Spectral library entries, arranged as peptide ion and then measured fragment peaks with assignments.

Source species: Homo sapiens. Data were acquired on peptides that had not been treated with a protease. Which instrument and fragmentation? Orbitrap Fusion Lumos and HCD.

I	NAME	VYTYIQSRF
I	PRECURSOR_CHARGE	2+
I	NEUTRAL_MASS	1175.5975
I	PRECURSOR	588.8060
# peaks
120.081(8%) [F immonium],129.103(5%),132.102(3%),136.076(48%) [Y immonium],166.086(4%) [y1],175.087(4%),
178.216(2%),188.128(2%),206.138(4%),215.139(2%),221.092(6%),235.144(50%) [a2],
237.123(11%) [internal YT-28],241.155(3%),245.077(2%),247.108(3%) [internal YT-18],249.160(3%),250.118(2%),
263.139(20%) [b2],265.118(8%) [internal YT],329.068(3%),346.176(8%) [b3-18],351.192(3%),357.063(2%),
364.186(8%) [b3],369.286(2%),373.172(7%),409.220(8%) [y3],410.171(2%),411.250(2%),
429.715(5%),448.736(4%) [y7-18^2+],481.244(4%),496.349(3%),509.238(2%) [b4-18],512.767(3%),
520.251(3%) [y4-17],530.266(9%) [y8-18^2+],537.278(26%) [y4],579.802(4%) [parent-18^2+],632.253(3%),650.363(39%) [y5],
678.320(4%),696.330(5%),745.342(2%),749.393(3%),750.387(2%) [b6-18],767.405(4%),
791.404(4%),809.413(3%),813.426(40%) [y6],821.414(3%),870.442(3%),896.461(3%) [y7-18],
897.440(3%) [y7-17],898.436(5%),914.473(100%) [y7],924.457(7%),927.460(3%),954.455(2%),
955.450(5%),972.482(2%),1059.526(5%) [y8-18],1077.535(16%) [y8]
END
Confidence in the match: 99%

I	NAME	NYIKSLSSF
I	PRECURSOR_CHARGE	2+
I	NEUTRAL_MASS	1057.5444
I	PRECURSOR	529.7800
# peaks
110.071(6%),120.081(62%) [F immonium],129.102(31%),132.102(12%),136.076(49%) [Y immonium],155.070(11%),
166.086(79%) [y1],173.128(9%) [internal SL-28],175.071(6%) [internal SS],182.081(7%),191.081(8%),197.128(18%),
201.123(10%) [internal SL],207.113(8%),215.139(16%),219.134(29%),219.148(6%),225.123(7%),
233.092(14%),235.108(15%) [y2-18],235.144(26%),242.186(6%) [internal IK],249.160(16%) [internal YI-28],250.119(100%) [a2],
253.118(60%) [y2],263.138(17%),277.155(12%) [internal YI],278.114(28%) [b2],286.049(7%),304.129(7%),
357.177(7%),357.213(7%),382.725(7%),391.198(22%) [b3],398.239(8%),416.251(10%) [internal KSLS],
418.242(7%),456.767(14%),485.278(8%),485.321(9%),503.282(12%),512.252(6%),
512.327(6%),521.788(7%),537.315(9%),540.270(7%) [y5],571.292(6%),606.328(7%) [b5],
616.367(8%),632.343(6%),668.362(39%) [y6],683.338(18%),688.429(6%),724.388(15%),
742.397(6%),764.444(8%),766.423(7%),781.447(69%) [y7],796.422(12%),806.441(9%) [b7],
813.379(9%),823.456(9%),894.513(11%),954.487(16%)
END
Confidence in the match: 99%

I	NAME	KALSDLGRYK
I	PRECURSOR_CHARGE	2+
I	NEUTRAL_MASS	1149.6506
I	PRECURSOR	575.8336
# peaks
110.071(21%),127.087(9%),129.102(100%) [y1-18],136.076(13%) [Y immonium],150.555(9%),150.565(11%),
150.576(26%),150.587(11%),150.597(9%),171.076(9%),171.113(10%) [internal LG],178.214(9%),
183.113(9%) [b2-17],199.108(15%),200.139(22%) [b2],226.119(8%),244.165(10%),295.213(11%) [b3-18],
313.224(14%) [b3],319.141(12%),381.214(9%),421.248(9%) [b8^2+],456.151(8%),458.191(8%),
466.136(11%),467.694(8%),476.265(9%) [y8^2+],476.769(16%),483.162(14%),483.199(8%),
484.151(18%),490.745(18%),493.226(11%),496.631(25%),496.968(27%),497.300(10%),
502.778(8%) [b9^2+],503.280(8%) [b9^2+ iso1],511.785(52%) [y9^2+],515.283(15%) [b5],523.301(23%) [y4],524.725(56%),
543.249(11%),558.225(9%),566.828(23%) [parent-18^2+],567.326(42%),567.778(10%),595.217(10%),
636.383(33%) [y5],651.357(14%),694.286(9%),710.348(8%),714.348(9%),724.451(8%),
751.413(10%) [y6],823.329(13%),823.435(15%),838.443(61%) [y7],894.463(9%),934.367(9%),
951.407(8%),951.528(87%) [y8],1005.541(11%) [y9-17],1022.561(76%) [y9]
END
Confidence in the match: 99%